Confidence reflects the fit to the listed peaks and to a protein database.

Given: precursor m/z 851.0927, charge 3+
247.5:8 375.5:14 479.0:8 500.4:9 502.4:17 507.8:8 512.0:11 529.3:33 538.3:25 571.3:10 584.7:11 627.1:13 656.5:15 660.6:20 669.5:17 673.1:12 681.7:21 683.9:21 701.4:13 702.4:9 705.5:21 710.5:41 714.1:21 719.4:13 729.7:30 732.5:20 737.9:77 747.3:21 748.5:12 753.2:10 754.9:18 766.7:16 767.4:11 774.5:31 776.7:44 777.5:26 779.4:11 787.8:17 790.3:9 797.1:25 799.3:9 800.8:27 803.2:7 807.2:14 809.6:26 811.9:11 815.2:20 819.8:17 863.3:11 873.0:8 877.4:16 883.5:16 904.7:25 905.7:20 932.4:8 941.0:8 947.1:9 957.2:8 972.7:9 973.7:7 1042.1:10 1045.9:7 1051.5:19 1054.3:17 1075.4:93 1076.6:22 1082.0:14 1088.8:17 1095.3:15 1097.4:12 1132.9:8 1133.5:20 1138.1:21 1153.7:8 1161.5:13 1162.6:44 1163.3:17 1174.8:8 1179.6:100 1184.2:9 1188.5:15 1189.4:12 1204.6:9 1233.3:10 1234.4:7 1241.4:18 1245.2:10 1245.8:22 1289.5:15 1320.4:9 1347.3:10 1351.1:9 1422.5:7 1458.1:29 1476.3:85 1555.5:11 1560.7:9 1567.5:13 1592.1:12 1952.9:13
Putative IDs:
  [+57.0215]-VASGQALAAFC[+57.0215]LTEPSSGSDVASIR 75%
Measured neutral mass: 2550.256 Da
Labelled peaks: y11++ 538.3 | b14-H2O++ 729.7 | y7 747.3 | y7 isotope 748.5 | y16++ 863.3 | y11 1075.4 | y11 isotope 1076.6 | b22++ 1088.8 | b23++ 1132.9 | y23++ 1162.6 | b13 1347.3 | b14 1476.3 | b15-H2O 1555.5

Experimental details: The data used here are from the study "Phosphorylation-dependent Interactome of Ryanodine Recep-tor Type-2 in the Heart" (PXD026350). The biological source of the sample is Mus musculus. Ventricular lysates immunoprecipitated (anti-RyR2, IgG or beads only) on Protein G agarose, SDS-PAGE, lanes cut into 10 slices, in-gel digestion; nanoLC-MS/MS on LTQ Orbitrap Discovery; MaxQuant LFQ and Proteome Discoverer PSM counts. Recorded for this sample: material: heart ventricle lysate. Digestion enzyme: trypsin. Spectra were acquired by CID fragmentation; the instrument was LTQ Orbitrap Discovery. MS2 resolution: low (0.5 m/z tolerance).